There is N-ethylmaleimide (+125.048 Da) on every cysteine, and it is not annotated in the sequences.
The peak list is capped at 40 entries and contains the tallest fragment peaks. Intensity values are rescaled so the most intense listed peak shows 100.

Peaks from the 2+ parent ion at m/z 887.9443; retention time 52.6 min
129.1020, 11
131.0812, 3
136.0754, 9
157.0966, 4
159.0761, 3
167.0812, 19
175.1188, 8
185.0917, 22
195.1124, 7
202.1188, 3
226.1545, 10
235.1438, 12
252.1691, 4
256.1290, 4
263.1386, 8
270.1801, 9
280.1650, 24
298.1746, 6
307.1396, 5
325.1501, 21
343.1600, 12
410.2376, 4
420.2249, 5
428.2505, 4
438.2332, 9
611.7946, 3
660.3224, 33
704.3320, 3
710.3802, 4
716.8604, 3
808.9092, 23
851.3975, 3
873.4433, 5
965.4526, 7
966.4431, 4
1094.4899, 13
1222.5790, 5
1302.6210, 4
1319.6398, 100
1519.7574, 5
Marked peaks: 175.1188 is y1, 704.3320 is y5, 851.3975 is y6, 965.4526 is y7, 1094.4899 is y8, 1222.5790 is y9, 611.7946 is y9²⁺, 1319.6398 is y10, 660.3224 is y10²⁺, 716.8604 is y11²⁺, 1519.7574 is y12, 808.9092 is y13²⁺, 159.0761 is b2, 256.1290 is b3, 343.1600 is b4, 1302.6210 is y10-NH3, 325.1501 is b4-H2O, 438.2332 is b5-H2O, 131.0812 is a2, 157.0966 is PS-CO internal, 167.0812 is PS-H2O internal, 185.0917 is PS internal, 226.1545 is PK internal, 280.1650 is PSI-H2O internal, 298.1746 is PSI internal
Sequence: SAPSIPKENFSCLTR
Est. probability: 99%
Modified residues: only the fixed ones
Elemental formula: C77H123N21O25S
Calculated monoisotopic mass: 1773.8720 Da
Precursor error: +1.2 ppm
Share of listed intensity explained: 79%
Backbone bonds with an ion: 10 of 14
Protein: Malate dehydrogenase, cytoplasmic (Mdh1, O88989)
Protein positions: 143-157
Order taken from the database: S1-A2, S11-T14

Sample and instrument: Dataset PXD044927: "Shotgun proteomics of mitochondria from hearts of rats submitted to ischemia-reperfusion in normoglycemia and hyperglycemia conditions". Source species: Rattus norvegicus. enzyme=trypsin. Instrument of acquisition: Q Exactive HF.